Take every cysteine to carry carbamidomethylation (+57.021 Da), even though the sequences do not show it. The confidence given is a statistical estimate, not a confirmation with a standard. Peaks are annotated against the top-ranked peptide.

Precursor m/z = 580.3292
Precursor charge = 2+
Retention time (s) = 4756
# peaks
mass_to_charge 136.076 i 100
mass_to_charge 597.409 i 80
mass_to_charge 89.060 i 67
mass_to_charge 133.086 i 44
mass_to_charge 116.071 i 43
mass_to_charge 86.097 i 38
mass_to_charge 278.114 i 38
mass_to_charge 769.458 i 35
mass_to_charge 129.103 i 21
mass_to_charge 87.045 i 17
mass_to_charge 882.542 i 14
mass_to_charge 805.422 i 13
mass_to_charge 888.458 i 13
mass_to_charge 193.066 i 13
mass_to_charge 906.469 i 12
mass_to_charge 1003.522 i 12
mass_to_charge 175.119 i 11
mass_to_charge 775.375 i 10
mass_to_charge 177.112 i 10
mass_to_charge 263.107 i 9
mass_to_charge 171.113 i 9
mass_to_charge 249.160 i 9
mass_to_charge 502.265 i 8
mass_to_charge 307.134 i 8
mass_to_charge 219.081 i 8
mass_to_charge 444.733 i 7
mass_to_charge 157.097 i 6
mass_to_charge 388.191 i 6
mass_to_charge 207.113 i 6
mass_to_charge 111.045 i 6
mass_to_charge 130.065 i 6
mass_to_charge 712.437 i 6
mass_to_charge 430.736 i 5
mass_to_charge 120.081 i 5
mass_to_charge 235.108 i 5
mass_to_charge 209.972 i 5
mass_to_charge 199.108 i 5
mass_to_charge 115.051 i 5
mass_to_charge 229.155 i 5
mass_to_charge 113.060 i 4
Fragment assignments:
- immonium L/I, 86.097
- b1, 115.051
- immonium Y, 136.076
- internal-LG, 171.113
- y1, 175.119
- b2, 278.114
- y5, 597.409
- y6, 712.437
- y7, 769.458
- y8, 882.542
Rank 1: (+43.01)-AYLGDPILVR
ID confidence: 0.85
Chemical formula: C53H86N14O15
Calculated mass: 1158.6397 Da
Precursor mass error: +3.6 ppm
Backbone bonds with an ion: 6 of 9
From protein: Plastocyanin-like domain-containing protein (NITINOP_0723, A0A0S4KVS0)
Location: 1069-1078
Taxon: Candidatus Nitrospira
Neutral mass: 1158.644 Da

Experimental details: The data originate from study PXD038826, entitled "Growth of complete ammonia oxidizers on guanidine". The origin of the sample is Candidatus Nitrospira inopinata. The proteins were cleaved with trypsin. Spectra were recorded on Q Exactive HF using HCD fragmentation.